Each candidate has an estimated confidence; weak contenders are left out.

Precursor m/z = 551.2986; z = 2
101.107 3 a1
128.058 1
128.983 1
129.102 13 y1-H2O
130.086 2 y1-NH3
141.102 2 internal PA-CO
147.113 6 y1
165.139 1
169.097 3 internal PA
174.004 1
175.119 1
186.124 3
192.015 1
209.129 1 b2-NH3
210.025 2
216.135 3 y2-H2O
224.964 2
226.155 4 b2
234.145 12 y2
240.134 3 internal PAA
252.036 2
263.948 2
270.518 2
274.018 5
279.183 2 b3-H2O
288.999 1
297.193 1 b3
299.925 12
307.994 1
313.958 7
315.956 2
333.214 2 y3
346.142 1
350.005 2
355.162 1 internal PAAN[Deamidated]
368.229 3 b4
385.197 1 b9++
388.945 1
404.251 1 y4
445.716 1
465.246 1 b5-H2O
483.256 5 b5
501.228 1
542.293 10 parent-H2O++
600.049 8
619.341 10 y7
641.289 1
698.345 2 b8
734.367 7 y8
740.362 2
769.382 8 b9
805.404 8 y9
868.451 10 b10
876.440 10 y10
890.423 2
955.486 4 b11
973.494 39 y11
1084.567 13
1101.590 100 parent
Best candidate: KPAAN[Deamidated]GSAAVSK - 99%
Calculated monoisotopic mass: 1100.5826 Da
Cleavages seen: 9 of 11
Precursor neutral mass: 1100.583 Da
Residues whose order the peaks leave open: G6-A8

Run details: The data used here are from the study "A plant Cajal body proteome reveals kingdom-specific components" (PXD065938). The sample was prepared from Nicotiana benthamiana. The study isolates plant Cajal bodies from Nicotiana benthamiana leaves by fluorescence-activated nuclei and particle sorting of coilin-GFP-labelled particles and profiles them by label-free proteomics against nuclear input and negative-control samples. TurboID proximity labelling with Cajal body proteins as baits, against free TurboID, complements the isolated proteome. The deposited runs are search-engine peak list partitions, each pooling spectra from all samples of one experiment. Experimental condition: material: leaf nuclear fractions and isolated Cajal bodies; extract: fluorescence-activated sorted nuclei and particles, crosslink reversed; method: label-free, Orbitrap Exploris 480, top20 HCD; pooled peak list. Proteins were subjected to digestion with trypsin. Multiply charged fragments may be listed at their singly charged m/z, since the data were charge-deconvoluted.